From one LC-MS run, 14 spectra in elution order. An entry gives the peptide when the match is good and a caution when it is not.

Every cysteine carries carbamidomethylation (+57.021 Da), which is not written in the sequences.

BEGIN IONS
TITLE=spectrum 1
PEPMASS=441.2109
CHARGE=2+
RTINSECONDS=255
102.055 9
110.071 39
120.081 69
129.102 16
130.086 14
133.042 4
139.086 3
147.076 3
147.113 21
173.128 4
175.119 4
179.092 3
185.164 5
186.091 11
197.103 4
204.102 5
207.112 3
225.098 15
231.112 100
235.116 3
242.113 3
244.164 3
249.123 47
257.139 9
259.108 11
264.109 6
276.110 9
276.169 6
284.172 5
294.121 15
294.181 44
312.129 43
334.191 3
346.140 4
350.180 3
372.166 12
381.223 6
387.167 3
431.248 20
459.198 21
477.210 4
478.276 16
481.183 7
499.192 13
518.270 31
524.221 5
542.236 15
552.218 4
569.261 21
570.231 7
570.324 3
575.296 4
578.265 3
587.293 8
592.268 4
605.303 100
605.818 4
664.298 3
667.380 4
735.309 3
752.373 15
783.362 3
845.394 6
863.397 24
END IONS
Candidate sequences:
#1 EFSSHFK (prob. 0.99)
Molecular formula: C41H56N10O12
Assignments:
| m/z | ion |
|---|---|
| 102.055 | a(1) |
| 110.071 | immonium H |
| 120.081 | immonium F |
| 129.102 | y(1)-H2O |
| 130.086 | y(1)-NH3 |
| 147.113 | y(1) |
| 197.103 | internal SH-CO |
| 225.098 | internal SH |
| 249.123 | a(2) |
| 259.108 | b(2)-H2O |
| 276.169 | y(2)-H2O |
| 294.121 | internal SSH-H2O |
| 294.181 | y(2) |
| 312.129 | internal SSH |
| 346.140 | b(3)-H2O |
| 372.166 | internal SHF |
| 459.198 | internal FSSH |
| 518.270 | y(4) |
| 570.231 | b(5)-H2O |
| 587.293 | y(5)-H2O |
| 605.303 | y(5) |
| 735.309 | b(6) |
| 752.373 | y(6) |

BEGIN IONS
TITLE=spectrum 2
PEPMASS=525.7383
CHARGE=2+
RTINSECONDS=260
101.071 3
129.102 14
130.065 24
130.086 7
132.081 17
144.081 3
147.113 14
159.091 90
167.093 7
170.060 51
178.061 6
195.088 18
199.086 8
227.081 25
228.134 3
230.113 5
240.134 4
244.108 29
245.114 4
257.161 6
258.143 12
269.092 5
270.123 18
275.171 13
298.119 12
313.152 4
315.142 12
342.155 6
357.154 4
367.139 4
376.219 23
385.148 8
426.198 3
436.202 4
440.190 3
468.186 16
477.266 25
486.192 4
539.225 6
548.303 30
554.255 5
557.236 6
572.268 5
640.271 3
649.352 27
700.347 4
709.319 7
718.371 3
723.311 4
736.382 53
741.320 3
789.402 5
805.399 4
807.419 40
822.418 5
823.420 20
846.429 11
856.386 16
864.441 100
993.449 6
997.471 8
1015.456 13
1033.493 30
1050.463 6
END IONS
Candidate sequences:
#1 GHFCLSSDK (prob. 0.90)
Molecular formula: C44H67N13O15S
Assignments:
| m/z | ion |
|---|---|
| 129.102 | y(1)-H2O |
| 130.086 | y(1)-NH3 |
| 147.113 | y(1) |
| 167.093 | a(2) |
| 195.088 | b(2) |
| 245.114 | y(2)-NH3 |
| 342.155 | b(3) |
| 436.202 | y(4) |
| 709.319 | y(6) |
| 856.386 | y(7) |
| 993.449 | y(8) |
| 1050.463 | precursor |

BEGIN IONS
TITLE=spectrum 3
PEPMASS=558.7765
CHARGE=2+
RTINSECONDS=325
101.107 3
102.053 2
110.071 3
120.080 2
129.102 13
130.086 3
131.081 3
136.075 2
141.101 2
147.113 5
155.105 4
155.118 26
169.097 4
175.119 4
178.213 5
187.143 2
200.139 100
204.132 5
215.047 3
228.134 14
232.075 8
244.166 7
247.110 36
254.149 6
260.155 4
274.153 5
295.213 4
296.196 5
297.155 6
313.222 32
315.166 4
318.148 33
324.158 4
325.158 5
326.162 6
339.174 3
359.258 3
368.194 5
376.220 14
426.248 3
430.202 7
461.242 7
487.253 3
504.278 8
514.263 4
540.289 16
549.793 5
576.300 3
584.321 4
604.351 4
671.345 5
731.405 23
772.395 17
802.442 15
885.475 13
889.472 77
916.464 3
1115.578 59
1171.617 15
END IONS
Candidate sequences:
#1 ACLTSGTPGPR (prob. 0.90)
Molecular formula: C45H77N15O16S
Assignments:
| m/z | ion |
|---|---|
| 175.119 | y(1) |
| 232.075 | b(2) |
| 426.248 | y(4) |
| 514.263 | y(10)-H2O²⁺ |
| 584.321 | y(6) |
| 671.345 | y(7) |
| 772.395 | y(8) |
| 885.475 | y(9) |

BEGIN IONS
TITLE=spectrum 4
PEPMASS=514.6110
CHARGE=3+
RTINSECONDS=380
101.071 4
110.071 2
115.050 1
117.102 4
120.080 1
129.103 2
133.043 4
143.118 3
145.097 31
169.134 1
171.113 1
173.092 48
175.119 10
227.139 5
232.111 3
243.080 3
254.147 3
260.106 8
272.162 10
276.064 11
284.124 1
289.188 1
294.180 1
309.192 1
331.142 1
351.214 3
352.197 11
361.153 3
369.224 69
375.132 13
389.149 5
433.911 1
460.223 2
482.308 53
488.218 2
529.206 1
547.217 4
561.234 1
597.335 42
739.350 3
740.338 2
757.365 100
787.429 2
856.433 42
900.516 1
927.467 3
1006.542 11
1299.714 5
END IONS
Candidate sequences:
#1 GGQPPVPQQHVLER (prob. 0.65)
#2 none of these (prob. 0.35)
Assignments:
| m/z | ion |
|---|---|
| 101.071 | immonium Q |
| 110.071 | immonium H |
| 115.050 | b(2) |
| 175.119 | y(1) |
| 433.911 | y(11)³⁺ |
| 1006.542 | y(8) |
| 1299.714 | y(11) |

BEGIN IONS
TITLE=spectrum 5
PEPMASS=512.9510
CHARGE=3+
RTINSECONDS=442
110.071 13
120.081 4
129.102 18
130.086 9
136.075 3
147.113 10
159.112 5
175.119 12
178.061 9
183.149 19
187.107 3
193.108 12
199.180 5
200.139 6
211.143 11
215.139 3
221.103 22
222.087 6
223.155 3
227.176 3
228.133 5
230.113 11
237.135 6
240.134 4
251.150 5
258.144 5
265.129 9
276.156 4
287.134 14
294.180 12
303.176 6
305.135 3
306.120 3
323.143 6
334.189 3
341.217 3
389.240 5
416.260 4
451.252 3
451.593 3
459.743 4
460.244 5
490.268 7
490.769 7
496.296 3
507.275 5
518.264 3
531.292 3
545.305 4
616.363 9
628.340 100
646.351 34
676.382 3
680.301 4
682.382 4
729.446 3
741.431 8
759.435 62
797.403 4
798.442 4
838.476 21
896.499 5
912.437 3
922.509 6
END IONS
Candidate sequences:
#1 ANHLEDKINIIEK (prob. 0.90)
Molecular formula: C67H113N19O22
Assignments:
| m/z | ion |
|---|---|
| 110.071 | immonium H |
| 129.102 | y(1)-H2O |
| 130.086 | y(1)-NH3 |
| 147.113 | y(1) |
| 258.144 | y(2)-H2O |
| 276.156 | y(2) |
| 305.135 | b(3)-H2O |
| 306.120 | b(3)-NH3 |
| 323.143 | b(3) |
| 389.240 | y(3) |
| 507.275 | precursor-NH3³⁺ |
| 518.264 | b(9)²⁺ |
| 616.363 | y(5) |
| 676.382 | y(11)²⁺ |
| 680.301 | b(6) |
| 729.446 | y(6) |

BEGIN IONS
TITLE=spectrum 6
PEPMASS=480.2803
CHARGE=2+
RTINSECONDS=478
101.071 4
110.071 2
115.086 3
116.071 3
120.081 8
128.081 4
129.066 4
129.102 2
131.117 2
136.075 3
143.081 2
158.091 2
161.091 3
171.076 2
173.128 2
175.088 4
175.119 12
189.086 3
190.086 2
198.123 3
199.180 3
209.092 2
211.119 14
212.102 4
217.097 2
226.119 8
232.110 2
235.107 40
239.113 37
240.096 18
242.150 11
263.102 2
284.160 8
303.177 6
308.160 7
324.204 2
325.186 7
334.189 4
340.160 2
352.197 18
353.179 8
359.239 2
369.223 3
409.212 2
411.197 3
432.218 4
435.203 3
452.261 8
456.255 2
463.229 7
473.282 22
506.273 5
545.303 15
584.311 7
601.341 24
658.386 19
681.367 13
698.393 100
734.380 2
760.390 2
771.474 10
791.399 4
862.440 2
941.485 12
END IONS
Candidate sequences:
#1 STLLIEQR (prob. 0.99)
Molecular formula: C41H74N12O14
Assignments:
| m/z | ion |
|---|---|
| 101.071 | immonium Q |
| 158.091 | y(1)-NH3 |
| 161.091 | a(2) |
| 171.076 | b(2)-H2O |
| 175.119 | y(1) |
| 189.086 | b(2) |
| 284.160 | b(3)-H2O |
| 303.177 | y(2) |
| 432.218 | y(3) |
| 545.303 | y(4) |
| 658.386 | y(5) |
| 771.474 | y(6) |

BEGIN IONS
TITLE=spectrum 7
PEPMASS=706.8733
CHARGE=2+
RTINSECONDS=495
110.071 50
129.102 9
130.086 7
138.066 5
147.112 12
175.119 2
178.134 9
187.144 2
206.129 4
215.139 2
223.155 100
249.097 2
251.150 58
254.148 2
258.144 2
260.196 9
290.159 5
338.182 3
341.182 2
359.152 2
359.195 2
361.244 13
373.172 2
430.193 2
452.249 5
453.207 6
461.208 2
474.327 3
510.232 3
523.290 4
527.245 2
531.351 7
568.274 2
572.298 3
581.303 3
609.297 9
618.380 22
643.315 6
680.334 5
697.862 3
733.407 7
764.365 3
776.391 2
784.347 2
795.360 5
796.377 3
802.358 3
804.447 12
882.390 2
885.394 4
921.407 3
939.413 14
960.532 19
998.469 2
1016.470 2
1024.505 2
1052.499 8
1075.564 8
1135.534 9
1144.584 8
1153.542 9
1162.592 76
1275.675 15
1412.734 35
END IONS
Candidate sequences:
#1 HISDGVADSGLTLK (prob. 0.99)
Molecular formula: C60H101N17O22
Assignments:
| m/z | ion |
|---|---|
| 110.071 | immonium H |
| 129.102 | y(1)-H2O |
| 130.086 | y(1)-NH3 |
| 147.112 | y(1) |
| 187.144 | internal LT-CO |
| 215.139 | internal LT |
| 223.155 | a(2) |
| 251.150 | b(2) |
| 258.144 | internal SGL |
| 260.196 | y(2) |
| 338.182 | b(3) |
| 359.152 | internal SDGV |
| 361.244 | y(3) |
| 373.172 | internal ISDG |
| 453.207 | b(4) |
| 461.208 | b(10)-H2O²⁺ |
| 474.327 | y(4) |
| 510.232 | b(5) |
| 531.351 | y(5) |
| 568.274 | b(12)-H2O²⁺ |
| 581.303 | a(6) |
| 609.297 | b(6) |
| 618.380 | y(6) |
| 680.334 | b(7) |
| 697.862 | precursor-H2O²⁺ |
| 733.407 | y(7) |
| 795.360 | b(8) |
| 804.447 | y(8) |
| 882.390 | b(9) |
| 921.407 | b(10)-H2O |
| 939.413 | b(10) |
| 960.532 | y(10) |
| 1024.505 | a(11) |
| 1052.499 | b(11) |
| 1075.564 | y(11) |
| 1135.534 | b(12)-H2O |
| 1144.584 | y(12)-H2O |
| 1153.542 | b(12) |
| 1162.592 | y(12) |
| 1275.675 | y(13) |
| 1412.734 | precursor |

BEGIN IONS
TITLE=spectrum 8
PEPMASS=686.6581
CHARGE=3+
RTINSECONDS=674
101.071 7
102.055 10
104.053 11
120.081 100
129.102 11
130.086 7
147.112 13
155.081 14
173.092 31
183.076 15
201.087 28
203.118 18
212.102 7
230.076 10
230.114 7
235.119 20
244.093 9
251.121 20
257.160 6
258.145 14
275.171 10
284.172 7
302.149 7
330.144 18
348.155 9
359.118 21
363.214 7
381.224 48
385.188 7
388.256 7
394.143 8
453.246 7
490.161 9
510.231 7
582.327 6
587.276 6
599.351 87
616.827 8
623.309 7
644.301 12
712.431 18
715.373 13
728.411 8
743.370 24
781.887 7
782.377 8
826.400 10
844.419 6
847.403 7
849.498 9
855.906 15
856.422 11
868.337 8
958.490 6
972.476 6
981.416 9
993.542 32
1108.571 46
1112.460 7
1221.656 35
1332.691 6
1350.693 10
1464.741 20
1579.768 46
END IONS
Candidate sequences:
#1 EAFMDNEIDGSHLPNLQK (prob. 0.99)
Molecular formula: C88H136N24O31S
Assignments:
| m/z | ion |
|---|---|
| 101.071 | immonium Q |
| 102.055 | a(1) |
| 104.053 | immonium M |
| 120.081 | immonium F |
| 129.102 | y(1)-H2O |
| 130.086 | y(1)-NH3 |
| 147.112 | y(1) |
| 173.092 | a(2) |
| 183.076 | b(2)-H2O |
| 201.087 | b(2) |
| 212.102 | internal PN |
| 230.076 | internal DN |
| 244.093 | internal NE |
| 257.160 | y(2)-H2O |
| 258.145 | y(2)-NH3 |
| 275.171 | y(2) |
| 330.144 | b(3)-H2O |
| 348.155 | b(3) |
| 359.118 | internal DNE |
| 388.256 | y(3) |
| 394.143 | internal FMD |
| 453.246 | internal PNLQ |
| 490.161 | internal MDNE |
| 582.327 | y(5)-NH3 |
| 599.351 | y(5) |
| 712.431 | y(6) |
| 847.403 | y(15)-NH3²⁺ |
| 849.498 | y(7) |
| 855.906 | y(15)²⁺ |
| 993.542 | y(9) |
| 1108.571 | y(10) |
| 1221.656 | y(11) |
| 1332.691 | y(12)-H2O |
| 1350.693 | y(12) |
| 1464.741 | y(13) |
| 1579.768 | y(14) |

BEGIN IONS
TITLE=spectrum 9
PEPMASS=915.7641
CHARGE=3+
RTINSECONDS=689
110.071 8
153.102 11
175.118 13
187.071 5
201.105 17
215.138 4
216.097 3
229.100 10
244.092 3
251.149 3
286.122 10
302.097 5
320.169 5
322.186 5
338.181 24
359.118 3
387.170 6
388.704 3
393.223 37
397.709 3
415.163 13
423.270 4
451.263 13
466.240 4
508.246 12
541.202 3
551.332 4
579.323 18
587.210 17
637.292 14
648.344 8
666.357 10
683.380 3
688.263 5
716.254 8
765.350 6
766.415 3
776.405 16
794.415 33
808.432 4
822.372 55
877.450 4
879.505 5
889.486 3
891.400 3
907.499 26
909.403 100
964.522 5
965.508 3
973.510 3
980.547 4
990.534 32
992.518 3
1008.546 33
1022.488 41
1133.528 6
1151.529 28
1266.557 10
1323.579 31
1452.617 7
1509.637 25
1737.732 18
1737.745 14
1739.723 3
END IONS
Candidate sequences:
#1 LSHLGASQLTPMGEGDELSGQEDAFR (prob. 0.99)
Molecular formula: C115H181N33O43S
Assignments:
| m/z | ion |
|---|---|
| 110.071 | immonium H |
| 175.118 | y(1) |
| 187.071 | internal GE |
| 201.105 | internal PM-CO |
| 215.138 | internal LT |
| 216.097 | internal SQ |
| 229.100 | internal PM |
| 244.092 | internal GEG |
| 251.149 | internal HL |
| 286.122 | internal PMG |
| 302.097 | internal EGD |
| 320.169 | b(3)-H2O |
| 322.186 | y(2) |
| 338.181 | b(3) |
| 359.118 | internal GEGD |
| 387.170 | internal TPMG |
| 388.704 | b(8)-H2O²⁺ |
| 393.223 | y(3) |
| 397.709 | b(8)²⁺ |
| 415.163 | internal PMGE |
| 423.270 | a(4) |
| 451.263 | b(4) |
| 508.246 | y(4) |
| 551.332 | a(6) |
| 579.323 | b(6) |
| 587.210 | internal PMGEGD |
| 637.292 | y(5) |
| 648.344 | b(7)-H2O |
| 666.357 | b(7) |
| 765.350 | y(6) |
| 766.415 | a(8) |
| 776.405 | b(8)-H2O |
| 794.415 | b(8) |
| 822.372 | y(7) |
| 879.505 | a(9) |
| 889.486 | b(9)-H2O |
| 891.400 | y(8)-H2O |
| 907.499 | b(9) |
| 909.403 | y(8) |
| 980.547 | a(10) |
| 990.534 | b(10)-H2O |
| 1008.546 | b(10) |
| 1022.488 | y(9) |
| 1133.528 | y(10)-H2O |
| 1151.529 | y(10) |
| 1266.557 | y(11) |
| 1323.579 | y(12) |
| 1452.617 | y(13) |
| 1509.637 | y(14) |
| 1737.732 | y(16) |

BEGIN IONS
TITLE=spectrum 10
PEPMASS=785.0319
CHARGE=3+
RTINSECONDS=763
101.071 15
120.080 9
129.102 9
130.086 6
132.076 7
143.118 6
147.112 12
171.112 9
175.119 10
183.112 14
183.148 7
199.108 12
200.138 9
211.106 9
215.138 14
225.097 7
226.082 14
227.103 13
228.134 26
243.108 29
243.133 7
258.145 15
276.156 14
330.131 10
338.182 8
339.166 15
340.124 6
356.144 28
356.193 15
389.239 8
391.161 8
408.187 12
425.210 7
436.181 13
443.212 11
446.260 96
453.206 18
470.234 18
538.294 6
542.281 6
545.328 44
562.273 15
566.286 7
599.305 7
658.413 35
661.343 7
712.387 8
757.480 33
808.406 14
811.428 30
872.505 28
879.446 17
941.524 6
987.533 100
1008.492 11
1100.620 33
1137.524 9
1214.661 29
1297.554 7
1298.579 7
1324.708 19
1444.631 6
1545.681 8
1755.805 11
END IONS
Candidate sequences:
#1 IEPEEPITFCEEAFVSHYR (prob. 0.90)
Molecular formula: C106H153N25O34S
Assignments:
| m/z | ion |
|---|---|
| 120.080 | immonium F |
| 175.119 | y(1) |
| 215.138 | a(2) |
| 243.133 | b(2) |
| 338.182 | y(2) |
| 562.273 | y(4) |
| 661.343 | y(5) |
| 808.406 | b(7) |
| 879.446 | y(7) |
| 1008.492 | y(8) |
| 1137.524 | y(9) |
| 1297.554 | y(10) |
| 1444.631 | y(11) |
| 1545.681 | b(13) |
| 1755.805 | y(14) |

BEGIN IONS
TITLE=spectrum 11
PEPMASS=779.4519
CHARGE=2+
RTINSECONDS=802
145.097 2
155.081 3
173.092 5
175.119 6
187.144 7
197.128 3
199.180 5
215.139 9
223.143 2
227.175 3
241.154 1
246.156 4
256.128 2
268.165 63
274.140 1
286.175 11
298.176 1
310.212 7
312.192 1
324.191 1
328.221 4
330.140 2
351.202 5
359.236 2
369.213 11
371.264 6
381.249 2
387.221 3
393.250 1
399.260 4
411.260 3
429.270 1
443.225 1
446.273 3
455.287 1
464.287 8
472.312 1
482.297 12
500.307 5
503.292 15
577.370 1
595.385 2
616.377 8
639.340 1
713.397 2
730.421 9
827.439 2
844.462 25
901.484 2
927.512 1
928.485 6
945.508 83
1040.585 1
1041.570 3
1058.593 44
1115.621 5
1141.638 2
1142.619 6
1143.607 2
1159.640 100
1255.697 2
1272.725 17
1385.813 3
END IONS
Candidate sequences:
#1 ATLITITNNIGSIAR (prob. 0.99)
Molecular formula: C67H120N20O22
Assignments:
| m/z | ion |
|---|---|
| 145.097 | a(2) |
| 155.081 | b(2)-H2O |
| 173.092 | b(2) |
| 175.119 | y(1) |
| 187.144 | internal TL-CO |
| 197.128 | internal TL-H2O |
| 199.180 | internal LI-CO |
| 215.139 | internal TL |
| 227.175 | internal LI |
| 246.156 | y(2) |
| 268.165 | b(3)-H2O |
| 286.175 | b(3) |
| 310.212 | internal TLI-H2O |
| 328.221 | internal TLI |
| 330.140 | internal TNN |
| 359.236 | y(3) |
| 371.264 | a(4) |
| 381.249 | b(4)-H2O |
| 399.260 | b(4) |
| 429.270 | internal TLIT |
| 443.225 | internal ITNN |
| 446.273 | y(4) |
| 472.312 | a(5) |
| 482.297 | b(5)-H2O |
| 500.307 | b(5) |
| 503.292 | y(5) |
| 595.385 | b(6)-H2O |
| 616.377 | y(6) |
| 713.397 | y(7)-NH3 |
| 730.421 | y(7) |
| 827.439 | y(8)-NH3 |
| 844.462 | y(8) |
| 928.485 | y(9)-NH3 |
| 945.508 | y(9) |
| 1040.585 | y(10)-H2O |
| 1041.570 | y(10)-NH3 |
| 1058.593 | y(10) |
| 1141.638 | y(11)-H2O |
| 1142.619 | y(11)-NH3 |
| 1159.640 | y(11) |
| 1255.697 | y(12)-NH3 |
| 1272.725 | y(12) |
| 1385.813 | y(13) |

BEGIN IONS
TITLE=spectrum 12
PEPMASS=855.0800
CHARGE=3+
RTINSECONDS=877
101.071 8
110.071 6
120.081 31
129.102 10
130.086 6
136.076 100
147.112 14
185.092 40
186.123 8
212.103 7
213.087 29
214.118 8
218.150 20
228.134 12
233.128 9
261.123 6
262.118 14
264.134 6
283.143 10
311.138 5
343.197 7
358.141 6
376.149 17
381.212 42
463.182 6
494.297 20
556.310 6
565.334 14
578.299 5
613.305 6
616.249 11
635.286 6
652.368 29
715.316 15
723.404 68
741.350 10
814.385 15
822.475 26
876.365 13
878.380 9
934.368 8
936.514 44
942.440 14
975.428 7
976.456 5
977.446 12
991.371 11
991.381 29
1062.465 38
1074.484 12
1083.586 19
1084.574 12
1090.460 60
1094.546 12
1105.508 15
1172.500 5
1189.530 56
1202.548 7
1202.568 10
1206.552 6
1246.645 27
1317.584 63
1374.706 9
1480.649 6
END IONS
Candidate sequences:
#1 DPYSNYGHGVVQYFNVASAIYAK (prob. 0.99)
Molecular formula: C119H167N29O35
Assignments:
| m/z | ion |
|---|---|
| 101.071 | immonium Q |
| 110.071 | immonium H |
| 120.081 | immonium F |
| 129.102 | y(1)-H2O |
| 130.086 | y(1)-NH3 |
| 136.076 | immonium Y |
| 147.112 | y(1) |
| 185.092 | a(2) |
| 186.123 | internal NV-CO |
| 213.087 | b(2) |
| 214.118 | internal NV |
| 218.150 | y(2) |
| 228.134 | internal VQ |
| 233.128 | internal PY-CO |
| 261.123 | internal PY |
| 262.118 | internal FN |
| 283.143 | internal YF-CO |
| 311.138 | internal YF |
| 343.197 | internal ASAI |
| 358.141 | b(3)-H2O |
| 376.149 | b(3) |
| 381.212 | y(3) |
| 463.182 | b(4) |
| 494.297 | y(4) |
| 565.334 | y(5) |
| 652.368 | y(6) |
| 723.404 | y(7) |
| 822.475 | y(8) |
| 934.368 | b(8) |
| 936.514 | y(9) |
| 991.381 | b(9) |
| 1062.465 | a(10) |
| 1083.586 | y(10) |
| 1090.460 | b(10) |
| 1094.546 | y(20)²⁺ |
| 1172.500 | b(11)-NH3 |
| 1189.530 | b(11) |
| 1246.645 | y(11) |
| 1317.584 | b(12) |
| 1374.706 | y(12) |
| 1480.649 | b(13) |

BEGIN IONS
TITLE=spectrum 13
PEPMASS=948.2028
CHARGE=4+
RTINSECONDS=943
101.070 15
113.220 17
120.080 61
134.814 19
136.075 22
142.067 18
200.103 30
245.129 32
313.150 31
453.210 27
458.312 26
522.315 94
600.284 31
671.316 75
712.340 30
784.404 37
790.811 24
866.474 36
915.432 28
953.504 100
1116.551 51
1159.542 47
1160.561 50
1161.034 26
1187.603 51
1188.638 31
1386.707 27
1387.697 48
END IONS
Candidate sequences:
#1 VSHEFAINFNPTNPFCSGVDGIAQAYSACLPHIR (prob. 0.90)
Molecular formula: C168H249N47O50S2
Assignments:
| m/z | ion |
|---|---|
| 101.070 | immonium Q |
| 120.080 | immonium F |
| 136.075 | immonium Y |
| 200.103 | internal AQ |
| 245.129 | internal PF |
| 313.150 | internal NPT |
| 453.210 | b(4) |
| 522.315 | y(4) |
| 600.284 | b(5) |
| 671.316 | b(6) |
| 784.404 | b(7) |
| 866.474 | y(7) |
| 953.504 | y(8) |
| 1116.551 | y(9) |
| 1159.542 | b(10) |
| 1187.603 | y(10) |
| 1386.707 | y(12) |

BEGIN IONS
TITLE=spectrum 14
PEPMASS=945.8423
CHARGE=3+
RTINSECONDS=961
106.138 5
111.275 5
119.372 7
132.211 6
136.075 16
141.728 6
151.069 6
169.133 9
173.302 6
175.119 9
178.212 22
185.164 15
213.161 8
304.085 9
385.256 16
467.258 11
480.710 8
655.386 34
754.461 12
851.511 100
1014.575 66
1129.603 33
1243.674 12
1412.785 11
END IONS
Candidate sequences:
#1 LVDNTIHQFQNLGLLDYPVGVNPLR (prob. 0.90)
Molecular formula: C129H203N35O37
Assignments:
| m/z | ion |
|---|---|
| 136.075 | immonium Y |
| 175.119 | y(1) |
| 185.164 | a(2) |
| 213.161 | b(2) |
| 385.256 | y(3) |
| 655.386 | y(6) |
| 754.461 | y(7) |
| 851.511 | y(8) |
| 1014.575 | y(9) |
| 1129.603 | y(10) |
| 1412.785 | y(13) |

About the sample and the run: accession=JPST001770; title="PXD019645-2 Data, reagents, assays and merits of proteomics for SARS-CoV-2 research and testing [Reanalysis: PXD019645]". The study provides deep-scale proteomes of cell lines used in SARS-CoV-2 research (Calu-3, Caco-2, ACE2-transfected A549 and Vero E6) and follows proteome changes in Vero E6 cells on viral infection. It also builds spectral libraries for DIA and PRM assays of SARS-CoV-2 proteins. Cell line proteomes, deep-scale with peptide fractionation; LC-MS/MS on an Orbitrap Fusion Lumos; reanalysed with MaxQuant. Digestion was done with trypsin. The instrument in this experiment was Orbitrap Fusion Lumos.